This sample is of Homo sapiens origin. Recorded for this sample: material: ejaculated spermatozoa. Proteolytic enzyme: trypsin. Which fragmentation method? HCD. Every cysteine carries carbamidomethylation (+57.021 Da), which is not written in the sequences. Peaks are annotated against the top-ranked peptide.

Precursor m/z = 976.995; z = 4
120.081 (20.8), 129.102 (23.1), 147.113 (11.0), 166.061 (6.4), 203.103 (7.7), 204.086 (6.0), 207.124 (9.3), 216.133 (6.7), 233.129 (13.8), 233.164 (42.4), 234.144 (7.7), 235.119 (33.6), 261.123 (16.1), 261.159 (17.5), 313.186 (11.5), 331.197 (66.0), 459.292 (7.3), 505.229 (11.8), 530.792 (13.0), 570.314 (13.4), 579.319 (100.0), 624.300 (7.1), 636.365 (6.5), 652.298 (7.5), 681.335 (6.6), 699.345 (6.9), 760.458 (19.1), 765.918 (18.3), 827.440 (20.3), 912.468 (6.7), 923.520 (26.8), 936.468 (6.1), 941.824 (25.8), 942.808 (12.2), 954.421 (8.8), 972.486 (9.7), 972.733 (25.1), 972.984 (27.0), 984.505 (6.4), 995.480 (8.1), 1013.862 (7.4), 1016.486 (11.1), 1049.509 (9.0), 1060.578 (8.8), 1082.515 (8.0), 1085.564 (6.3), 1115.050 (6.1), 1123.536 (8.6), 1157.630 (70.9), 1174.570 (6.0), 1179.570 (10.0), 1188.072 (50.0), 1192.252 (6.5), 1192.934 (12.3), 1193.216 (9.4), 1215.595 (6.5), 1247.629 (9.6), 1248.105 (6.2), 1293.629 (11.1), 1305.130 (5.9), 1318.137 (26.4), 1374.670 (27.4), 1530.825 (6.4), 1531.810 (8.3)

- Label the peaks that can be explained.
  [(120.081, "F immonium"), (129.102, "y1-H2O"), (147.113, "y1"), (207.124, "internal PH-CO"), (216.133, "y2-H2O"), (233.129, "internal PY-CO"), (233.164, "a2"), (234.144, "y2"), (235.119, "internal PH"), (261.123, "internal PY"), (261.159, "b2"), (313.186, "y3-H2O"), (331.197, "y3"), (459.292, "y4"), (505.229, "b4"), (530.792, "y9++"), (570.314, "y10-H2O++"), (579.319, "y10++"), (624.300, "a5"), (652.298, "b5"), (699.345, "internal PHYTSL"), (760.458, "y7"), (765.918, "y13++"), (923.520, "y8"), (941.824, "y24+++"), (954.421, "b8"), (972.486, "precursor-H2O++++"), (972.733, "precursor-NH3++++"), (972.984, "precursor-NH3++++ M+1"), (1016.486, "b17++"), (1060.578, "y9"), (1082.515, "b9"), (1123.536, "b19++"), (1157.630, "y10"), (1179.570, "b10"), (1188.072, "b20++"), (1192.252, "b30+++"), (1215.595, "y31+++"), (1318.137, "b22++"), (1374.670, "b23++"), (1530.825, "y13")]

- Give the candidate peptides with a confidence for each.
  1. FIEDFSQSKPPRVPCQDLTEPYIPHYTSLKPSK	confident, 99%